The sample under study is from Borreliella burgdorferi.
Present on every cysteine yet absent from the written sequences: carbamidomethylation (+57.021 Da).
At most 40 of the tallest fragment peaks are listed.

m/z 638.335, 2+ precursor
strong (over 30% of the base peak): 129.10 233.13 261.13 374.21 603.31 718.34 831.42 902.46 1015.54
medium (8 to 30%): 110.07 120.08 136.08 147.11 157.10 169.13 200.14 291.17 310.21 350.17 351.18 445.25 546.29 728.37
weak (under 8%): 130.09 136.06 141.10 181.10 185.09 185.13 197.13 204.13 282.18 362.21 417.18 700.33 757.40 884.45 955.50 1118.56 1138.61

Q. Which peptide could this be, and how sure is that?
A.
  M(ox)IIAIDGPSASGK | firm, 99%

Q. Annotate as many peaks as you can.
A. 233.13 (a2), 902.46 (y10), 1015.54 (y11), 603.31 (y7), 718.34 (y8), 374.21 (b3), 261.13 (b2), 831.42 (y9), 129.10 (y1-H2O), 291.17 (y3), 147.11 (y1), 546.29 (y6), 310.21 (b3-CH4SO), 157.10 (internal-PS-CO), 445.25 (b4), 362.21 (y4), 185.09 (internal-PS), 130.09 (y1-NH3), 884.45 (y10-H2O), 185.13 (internal-IA), 197.13 (b2-CH4SO), 700.33 (y8-H2O), 204.13 (y2)